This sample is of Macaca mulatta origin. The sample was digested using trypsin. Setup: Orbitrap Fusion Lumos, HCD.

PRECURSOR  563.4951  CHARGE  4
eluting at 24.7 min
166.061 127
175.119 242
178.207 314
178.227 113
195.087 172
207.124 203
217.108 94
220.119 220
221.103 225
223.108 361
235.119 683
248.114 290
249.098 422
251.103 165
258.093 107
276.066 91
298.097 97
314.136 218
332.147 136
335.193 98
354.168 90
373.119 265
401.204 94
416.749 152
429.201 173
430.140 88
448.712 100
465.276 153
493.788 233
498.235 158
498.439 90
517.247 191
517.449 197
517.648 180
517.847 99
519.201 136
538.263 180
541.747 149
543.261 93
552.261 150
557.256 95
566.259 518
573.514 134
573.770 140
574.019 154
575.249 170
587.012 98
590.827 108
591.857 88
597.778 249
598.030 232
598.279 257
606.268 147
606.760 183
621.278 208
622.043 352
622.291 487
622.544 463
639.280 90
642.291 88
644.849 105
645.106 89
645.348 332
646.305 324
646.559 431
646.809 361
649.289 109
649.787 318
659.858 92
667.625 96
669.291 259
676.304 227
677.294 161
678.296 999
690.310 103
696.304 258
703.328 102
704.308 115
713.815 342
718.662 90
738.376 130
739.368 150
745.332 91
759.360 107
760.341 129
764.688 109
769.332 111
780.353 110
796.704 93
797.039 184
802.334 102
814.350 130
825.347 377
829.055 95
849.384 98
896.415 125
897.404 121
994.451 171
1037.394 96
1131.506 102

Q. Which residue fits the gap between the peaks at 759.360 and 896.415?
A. Gap: 137.055 | Match: histidine (H) | Residue mass: 137.059

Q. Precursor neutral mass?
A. The calculation (m/z − 1.00728) × 4 returns 2249.951 Da.

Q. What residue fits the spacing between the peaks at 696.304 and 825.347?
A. Gap: 129.043 | Match: glutamate (E) | Residue mass: 129.043

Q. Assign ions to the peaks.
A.
y13^2+: 678.296
b7: 825.347
a2: 223.108
y14^2+: 713.815
y12^2+: 649.787
y13-H2O^2+: 669.291
b6: 696.304
b2: 251.103
y10^2+: 541.747
y11^2+: 606.268
y8: 896.415
y15-H2O^2+: 769.332
y7: 759.360
y8^2+: 448.712
y3: 335.193
y19^3+: 667.625

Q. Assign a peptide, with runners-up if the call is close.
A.
* SYKMADEAGSEADHEGTHSTK, confident

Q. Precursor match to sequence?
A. The computed m/z is 563.4947; the error is therefore +0.8 ppm.